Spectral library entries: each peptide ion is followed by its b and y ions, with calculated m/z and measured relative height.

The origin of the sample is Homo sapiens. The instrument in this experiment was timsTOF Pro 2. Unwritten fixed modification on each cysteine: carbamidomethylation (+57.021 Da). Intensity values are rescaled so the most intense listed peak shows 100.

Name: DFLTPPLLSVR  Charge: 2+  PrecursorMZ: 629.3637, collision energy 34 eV
(263.103,24) <b2>
(361.219,9) <y3>
(376.187,6) <b3>
(474.303,12) <y4>
(477.234,10) <b4>
(574.287,8) <b5>
(587.388,10) <y5>
(684.440,25) <y6>
(781.493,100) <y7>
(784.424,6) <b7>
(882.541,32) <y8>
(995.625,10) <y9>
(1083.609,6) <b10>

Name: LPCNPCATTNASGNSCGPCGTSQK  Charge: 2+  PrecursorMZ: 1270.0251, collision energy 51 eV
(362.203,51) <y3>
(463.251,59) <y4>
(485.218,64) <b4>
(520.273,56) <y5>
(777.356,100) <y7>
(1081.440,39) <y10>

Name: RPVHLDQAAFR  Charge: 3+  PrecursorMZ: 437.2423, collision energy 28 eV
(175.119,17) <y1>
(245.648,16) <b4(2+)>
(254.161,18) <b2>
(302.190,15) <b5(2+)>
(322.187,16) <y2>
(353.230,80) <b3>
(359.703,52) <b6(2+)>
(393.224,17) <y3>
(423.733,23) <b7(2+)>
(459.251,14) <b8(2+)>
(464.262,71) <y4>
(479.249,47) <y8(2+)>
(490.288,100) <b4>
(577.309,11) <y10(2+)>
(592.320,52) <y5>
(603.373,11) <b5>
(707.347,90) <y6>
(718.399,57) <b6>
(820.431,43) <y7>
(957.490,12) <y8>
(988.532,11) <b9>
(1056.558,10) <y9>
(1153.611,9) <y10>